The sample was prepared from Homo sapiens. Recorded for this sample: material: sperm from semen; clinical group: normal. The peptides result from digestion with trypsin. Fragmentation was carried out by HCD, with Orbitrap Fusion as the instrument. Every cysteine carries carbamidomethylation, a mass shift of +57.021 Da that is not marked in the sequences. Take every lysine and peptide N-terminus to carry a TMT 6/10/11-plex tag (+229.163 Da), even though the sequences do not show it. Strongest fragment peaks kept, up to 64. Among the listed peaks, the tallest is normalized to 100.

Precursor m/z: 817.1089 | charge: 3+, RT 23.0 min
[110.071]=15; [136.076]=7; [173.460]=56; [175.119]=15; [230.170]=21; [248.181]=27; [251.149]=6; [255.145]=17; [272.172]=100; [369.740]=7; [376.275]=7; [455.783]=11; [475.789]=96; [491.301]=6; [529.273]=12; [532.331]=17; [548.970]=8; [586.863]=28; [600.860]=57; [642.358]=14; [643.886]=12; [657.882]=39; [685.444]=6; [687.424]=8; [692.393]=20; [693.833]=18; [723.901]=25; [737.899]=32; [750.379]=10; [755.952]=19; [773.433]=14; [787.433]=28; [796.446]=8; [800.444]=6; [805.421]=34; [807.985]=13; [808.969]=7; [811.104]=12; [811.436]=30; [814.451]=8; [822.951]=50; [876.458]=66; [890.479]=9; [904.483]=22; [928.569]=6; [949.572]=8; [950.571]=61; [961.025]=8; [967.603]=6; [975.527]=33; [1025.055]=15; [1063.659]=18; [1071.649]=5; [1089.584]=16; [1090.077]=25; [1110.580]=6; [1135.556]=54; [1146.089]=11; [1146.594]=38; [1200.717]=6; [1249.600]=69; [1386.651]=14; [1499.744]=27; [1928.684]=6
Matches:
- FKTDLHNCVAYIQEPR | 99%
Modifications: only the fixed ones
Formula: C104[13C]8H175N27[15N]2O30S
Error: +2.4 ppm
Explained intensity: 74%
Organism: Homo sapiens
Peak annotations:
[110.071]=15 "immonium H"; [136.076]=7 "immonium Y"; [173.460]=56 "?"; [175.119]=15 "y1"; [230.170]=21 "tag ion"; [248.181]=27 "?"; [251.149]=6 "int. LH"; [255.145]=17 "y2-NH3"; [272.172]=100 "y2"; [369.740]=7 "?"; [376.275]=7 "?"; [455.783]=11 "?"; [475.789]=96 "b4++"; [491.301]=6 "?"; [529.273]=12 "y4"; [532.331]=17 "b5++"; [548.970]=8 "?"; [586.863]=28 "?"; [600.860]=57 "b6++"; [642.358]=14 "y5"; [643.886]=12 "?"; [657.882]=39 "b7++"; [685.444]=6 "?"; [687.424]=8 "int. KTDL"; [692.393]=20 "?"; [693.833]=18 "y11++"; [723.901]=25 "?"; [737.899]=32 "b8++"; [750.379]=10 "y12++"; [755.952]=19 "?"; [773.433]=14 "?"; [787.433]=28 "b9++"; [796.446]=8 "?"; [800.444]=6 "?"; [805.421]=34 "y6"; [807.985]=13 "?"; [808.969]=7 "?"; [811.104]=12 "precursor-H2O+++"; [811.436]=30 "precursor-NH3+++"; [814.451]=8 "?"; [822.951]=50 "b10++"; [876.458]=66 "y7"; [890.479]=9 "?"; [904.483]=22 "b11++"; [928.569]=6 "?"; [949.572]=8 "?"; [950.571]=61 "b4"; [961.025]=8 "b12++"; [967.603]=6 "?"; [975.527]=33 "y8"; [1025.055]=15 "b13++"; [1063.659]=18 "b5"; [1071.649]=5 "?"; [1089.584]=16 "b14++"; [1090.077]=25 "b14++ isotope"; [1110.580]=6 "?"; [1135.556]=54 "y9"; [1146.089]=11 "?"; [1146.594]=38 "?"; [1200.717]=6 "b6"; [1249.600]=69 "y10"; [1386.651]=14 "y11"; [1499.744]=27 "y12"; [1928.684]=6 "?"